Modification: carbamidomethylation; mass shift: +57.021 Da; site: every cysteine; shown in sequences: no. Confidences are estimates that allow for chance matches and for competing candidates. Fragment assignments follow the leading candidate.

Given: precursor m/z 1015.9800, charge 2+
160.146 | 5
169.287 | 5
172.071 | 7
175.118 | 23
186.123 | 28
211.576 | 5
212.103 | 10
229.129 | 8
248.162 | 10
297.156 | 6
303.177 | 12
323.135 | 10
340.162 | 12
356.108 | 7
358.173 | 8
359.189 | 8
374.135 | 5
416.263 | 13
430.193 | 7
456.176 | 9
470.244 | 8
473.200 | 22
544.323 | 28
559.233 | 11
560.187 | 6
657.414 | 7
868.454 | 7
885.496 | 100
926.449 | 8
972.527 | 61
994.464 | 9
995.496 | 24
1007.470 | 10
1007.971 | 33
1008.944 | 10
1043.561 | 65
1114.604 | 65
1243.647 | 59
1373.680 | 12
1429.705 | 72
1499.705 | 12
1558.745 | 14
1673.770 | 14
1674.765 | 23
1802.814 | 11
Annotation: 175.118 (y1), 212.103 (b2-NH3), 229.129 (b2), 303.177 (y2), 340.162 (b3-H2O), 358.173 (b3), 416.263 (y3), 456.176 (b4-NH3), 470.244 (PMLQ internal), 473.200 (b4), 544.323 (y4), 657.414 (y5), 868.454 (y7-NH3), 885.496 (y7), 972.527 (y8), 1007.470 (parent-NH3++), 1043.561 (y9), 1114.604 (y10), 1243.647 (y11), 1429.705 (y13), 1558.745 (y14), 1673.770 (y15), 1674.765 (y15 iso1), 1802.814 (y16)
Top hit: (+43.01)-GKEDEGEEAASPMLQIQR (prob. 99%)
PTMs: carbamylation on the N-terminus | Formula: C82H135N25O33S | Error: +3.9 ppm | From protein: Cytoplasmic dynein 1 heavy chain 1 (DYNC1H1, Q14204) | Location: 2400-2417 | Taxon: Homo sapiens | Neutral mass: 2029.945 Da | Order not shown by the fragments: G1-K2, G6-E7, P12-M13

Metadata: Sample species: Homo sapiens. Sample conditions: material: lung tissue; clinical group: lung squamous cell carcinoma tumor; method: label-free LC-MS/MS, Q Exactive, basic reversed-phase fractionation; fraction: bRPLC fraction 02. Protease used: trypsin. Precursor fragmentation: HCD.